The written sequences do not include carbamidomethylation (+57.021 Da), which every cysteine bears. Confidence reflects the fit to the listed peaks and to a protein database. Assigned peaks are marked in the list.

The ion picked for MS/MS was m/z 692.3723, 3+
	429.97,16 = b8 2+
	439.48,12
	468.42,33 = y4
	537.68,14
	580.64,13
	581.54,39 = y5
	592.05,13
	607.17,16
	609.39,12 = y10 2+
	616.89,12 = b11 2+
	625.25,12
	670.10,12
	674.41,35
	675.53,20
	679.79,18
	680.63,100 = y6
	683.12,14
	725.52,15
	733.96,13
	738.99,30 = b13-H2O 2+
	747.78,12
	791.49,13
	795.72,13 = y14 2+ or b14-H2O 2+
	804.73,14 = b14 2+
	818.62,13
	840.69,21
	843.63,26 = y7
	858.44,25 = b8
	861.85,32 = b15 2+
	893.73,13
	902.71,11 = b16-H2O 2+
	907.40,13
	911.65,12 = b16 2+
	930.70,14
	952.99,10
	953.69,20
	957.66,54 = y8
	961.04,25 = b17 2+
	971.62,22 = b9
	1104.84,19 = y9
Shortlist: {"EYK[Label:13C(6)15N(2)]GAATELFNYVIDVVK[Label:13C(6)15N(2)]": 0.99}
Mods: a heavy SILAC label on K3 and a heavy SILAC label on K18; Formula: C84[13C]12H147N17[15N]4O29; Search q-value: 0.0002; Source protein: Acetyltransferase, GNAT family protein (NWMN_1331, A0A0H3KGF0); Location: 97-114

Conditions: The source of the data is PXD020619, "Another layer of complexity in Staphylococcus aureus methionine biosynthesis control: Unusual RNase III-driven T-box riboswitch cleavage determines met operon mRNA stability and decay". The specimen is from Staphylococcus aureus subsp. aureus str. Newman. Digested with trypsin. Fragment m/z values are accurate only to about 0.5.